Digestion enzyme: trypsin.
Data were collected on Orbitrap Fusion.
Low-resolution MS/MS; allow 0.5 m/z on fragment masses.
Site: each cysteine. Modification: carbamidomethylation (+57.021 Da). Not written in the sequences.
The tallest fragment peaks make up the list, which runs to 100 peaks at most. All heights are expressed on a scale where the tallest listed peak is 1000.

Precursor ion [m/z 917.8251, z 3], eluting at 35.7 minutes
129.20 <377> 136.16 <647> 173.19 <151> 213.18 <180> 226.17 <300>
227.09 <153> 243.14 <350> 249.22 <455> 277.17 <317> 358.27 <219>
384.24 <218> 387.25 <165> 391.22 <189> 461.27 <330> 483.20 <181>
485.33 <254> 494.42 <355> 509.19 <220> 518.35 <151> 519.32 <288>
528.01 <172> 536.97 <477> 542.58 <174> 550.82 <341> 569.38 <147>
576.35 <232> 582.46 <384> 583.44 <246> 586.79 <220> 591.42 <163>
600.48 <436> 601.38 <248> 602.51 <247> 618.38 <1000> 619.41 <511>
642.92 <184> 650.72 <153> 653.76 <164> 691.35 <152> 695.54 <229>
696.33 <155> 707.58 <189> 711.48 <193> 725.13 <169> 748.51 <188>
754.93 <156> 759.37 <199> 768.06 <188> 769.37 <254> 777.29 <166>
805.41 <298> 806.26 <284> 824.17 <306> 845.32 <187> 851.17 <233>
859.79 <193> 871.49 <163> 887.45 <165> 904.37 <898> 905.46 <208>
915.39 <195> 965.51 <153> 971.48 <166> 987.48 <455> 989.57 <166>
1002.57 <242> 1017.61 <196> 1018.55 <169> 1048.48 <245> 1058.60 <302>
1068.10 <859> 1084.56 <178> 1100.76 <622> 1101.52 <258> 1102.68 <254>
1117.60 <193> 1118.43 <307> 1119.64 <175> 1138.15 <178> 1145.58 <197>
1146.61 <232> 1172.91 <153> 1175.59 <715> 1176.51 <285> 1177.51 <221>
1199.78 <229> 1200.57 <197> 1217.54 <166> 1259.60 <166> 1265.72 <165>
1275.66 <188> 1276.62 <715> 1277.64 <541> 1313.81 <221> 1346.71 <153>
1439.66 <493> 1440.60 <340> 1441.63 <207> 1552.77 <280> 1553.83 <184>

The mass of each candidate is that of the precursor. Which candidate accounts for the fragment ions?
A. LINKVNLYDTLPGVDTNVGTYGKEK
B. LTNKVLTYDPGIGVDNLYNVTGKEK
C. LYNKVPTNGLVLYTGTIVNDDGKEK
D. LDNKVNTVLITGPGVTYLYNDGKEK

Answer: C (LYNKVPTNGLVLYTGTIVNDDGKEK).

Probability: 0.99
Fragment annotation: b5 (618.38), y8 (904.37), y11 (1175.59), y12 (1276.62), imm. Y (136.16), y12 isotope (1277.64), b5 isotope (619.41), y13 (1439.66), a2 (249.22), b9 (987.48), b11^2 (600.48), b9^2 (494.42), b10^2 (550.82), y13 isotope (1440.60), y4 (461.27), b2 (277.17), y10 (1118.43), y7 (805.41), b4 (519.32), y11 isotope (1176.51), y14 (1552.77), y5 (576.35), b11 (1199.78), b6^2 (358.27), y8 isotope (905.46), y9 (1017.61), b3 (391.22), y14-H2O^2 (768.06), y14 isotope (1553.83), y12-NH3 (1259.60), y8-NH3 (887.45), y3-NH3 (387.25), y6 (691.35)